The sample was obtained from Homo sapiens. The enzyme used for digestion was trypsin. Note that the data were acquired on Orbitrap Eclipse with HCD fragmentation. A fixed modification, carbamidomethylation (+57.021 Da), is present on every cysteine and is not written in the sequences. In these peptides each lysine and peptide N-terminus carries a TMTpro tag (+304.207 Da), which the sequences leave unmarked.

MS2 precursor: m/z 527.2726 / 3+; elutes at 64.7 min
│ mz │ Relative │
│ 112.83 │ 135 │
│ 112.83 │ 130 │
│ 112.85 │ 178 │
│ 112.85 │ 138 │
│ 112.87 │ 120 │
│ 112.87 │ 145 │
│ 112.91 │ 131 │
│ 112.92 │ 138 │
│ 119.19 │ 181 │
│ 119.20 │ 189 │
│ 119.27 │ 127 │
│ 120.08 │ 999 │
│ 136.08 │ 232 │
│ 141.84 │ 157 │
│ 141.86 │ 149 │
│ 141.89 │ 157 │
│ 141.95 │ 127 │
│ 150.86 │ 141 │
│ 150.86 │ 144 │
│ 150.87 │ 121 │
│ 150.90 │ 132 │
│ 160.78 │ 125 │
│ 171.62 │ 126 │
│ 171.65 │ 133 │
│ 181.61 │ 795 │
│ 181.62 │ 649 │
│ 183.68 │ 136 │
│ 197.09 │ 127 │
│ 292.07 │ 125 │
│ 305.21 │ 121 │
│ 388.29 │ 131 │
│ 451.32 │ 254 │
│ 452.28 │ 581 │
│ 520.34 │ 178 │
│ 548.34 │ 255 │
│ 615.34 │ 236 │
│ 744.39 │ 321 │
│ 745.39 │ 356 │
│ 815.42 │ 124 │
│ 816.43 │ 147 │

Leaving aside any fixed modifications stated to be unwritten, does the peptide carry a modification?
Yes. To be listed: phosphorylation on S6.

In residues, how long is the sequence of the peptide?
It contains 7 residues.

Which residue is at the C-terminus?
Lysine, written K.

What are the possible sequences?
FYEAFS(+79.97)K
Confidence in the match: 99%
Alternative assignments: nothing close

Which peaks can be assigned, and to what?
imm. F = 120.08, b1+ = 452.28, b3+ = 744.39, y1+ = 451.32, b2+ = 615.34, imm. Y = 136.08, y2-H3PO4+ = 520.34, b4+ = 815.42, cleaved tag = 305.21

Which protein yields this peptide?
Heat shock protein HSP 90-beta (HSP90AB1, P08238), residues 429 to 435.